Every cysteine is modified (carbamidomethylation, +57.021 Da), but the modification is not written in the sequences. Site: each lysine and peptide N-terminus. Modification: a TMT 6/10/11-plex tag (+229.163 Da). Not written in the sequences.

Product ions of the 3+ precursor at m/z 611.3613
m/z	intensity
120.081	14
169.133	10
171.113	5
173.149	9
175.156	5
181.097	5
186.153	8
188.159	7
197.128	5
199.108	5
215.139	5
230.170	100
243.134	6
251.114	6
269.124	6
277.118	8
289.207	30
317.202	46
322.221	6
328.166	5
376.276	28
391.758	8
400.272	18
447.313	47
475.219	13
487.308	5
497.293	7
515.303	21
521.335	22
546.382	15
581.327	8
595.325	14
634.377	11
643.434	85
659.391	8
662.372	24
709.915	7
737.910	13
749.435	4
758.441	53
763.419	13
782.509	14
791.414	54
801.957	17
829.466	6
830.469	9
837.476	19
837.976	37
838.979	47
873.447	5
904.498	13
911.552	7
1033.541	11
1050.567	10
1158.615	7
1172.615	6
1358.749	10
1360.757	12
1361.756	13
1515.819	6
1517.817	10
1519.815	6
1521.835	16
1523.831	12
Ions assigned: immonium F (120.081) | PV-CO internal (169.133) | VA internal (171.113) | PT-H2O internal (181.097) | PV internal (197.128) | PT internal (199.108) | EL-CO internal (215.139) | intact tag (230.170) | EL internal (243.134) | FE internal (277.118) | a1 (289.207) | b1 (317.202) | y4 2+ (322.221) | y1 (376.276) | y5-NH3 2+ (391.758) | y5 2+ (400.272) | y2 (447.313) | PTFE internal (475.219) | a3 (487.308) | b3-H2O (497.293) | b3 (515.303) | y7 2+ (521.335) | y3 (546.382) | b8 2+ (595.325) | a4 (634.377) | y4 (643.434) | y9 2+ (659.391) | b4 (662.372) | y10 2+ (709.915) | y11-H2O 2+ (749.435) | y11 2+ (758.441) | a5 (763.419) | y5-NH3 (782.509) | b5 (791.414) | b6 (904.498) | y6-NH3 (911.552) | b7 (1033.541) | b8-NH3 (1172.615)
Proposed peptide: SPTFELERPVAK, probability 0.99
Molecular formula: C78[13C]8H140N18[15N]2O23; Intensity explained: 71%; Backbone bonds with an ion: 11 of 11; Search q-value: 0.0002; Protein: Secernin 3 (Scrn3, A0A0G2K189); Order not shown by the fragments: none

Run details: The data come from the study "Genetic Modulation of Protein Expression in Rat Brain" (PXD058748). The sample derives from Rattus norvegicus. Sample conditions: material: whole brain. The protease here was trypsin. Spectra from Orbitrap Fusion, fragmentation method HCD.